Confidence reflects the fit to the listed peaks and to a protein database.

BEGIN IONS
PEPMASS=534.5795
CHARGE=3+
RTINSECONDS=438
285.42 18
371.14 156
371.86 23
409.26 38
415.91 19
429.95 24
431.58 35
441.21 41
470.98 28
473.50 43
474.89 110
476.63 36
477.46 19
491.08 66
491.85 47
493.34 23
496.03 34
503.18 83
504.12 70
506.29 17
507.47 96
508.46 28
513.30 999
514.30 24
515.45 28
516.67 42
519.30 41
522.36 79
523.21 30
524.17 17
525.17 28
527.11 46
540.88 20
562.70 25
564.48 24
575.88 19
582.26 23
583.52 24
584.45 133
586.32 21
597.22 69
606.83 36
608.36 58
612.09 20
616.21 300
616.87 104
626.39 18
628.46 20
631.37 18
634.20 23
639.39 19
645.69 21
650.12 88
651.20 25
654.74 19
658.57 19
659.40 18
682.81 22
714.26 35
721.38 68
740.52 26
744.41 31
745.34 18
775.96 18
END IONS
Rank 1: RVDPEM[+15.9949]HAQAM[+15.9949]ER
Confidence in the match: high
Alternatives: none
Modifications: oxidation on M6 and oxidation on M11
Formula: C63H104N22O23S2
Theoretical neutral mass: 1600.7086 Da
Explained intensity: 22%
Cleavages seen: 4 of 12
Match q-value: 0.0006
Measured neutral mass: 1600.717 Da
Peak identities: 371.14 (b3), 503.18 (y8^2+), 597.22 (b5), 616.21 (y10^2+), 650.12 (y5 or b11^2+), 721.38 (y6), 744.41 (b6), 745.34 (b6 isotope)

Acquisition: Enzyme used for proteolysis: trypsin. Tandem mass spectra were obtained on LTQ Orbitrap by means of CID fragmentation. Fragment masses are of low resolution, good to about 0.5 m/z.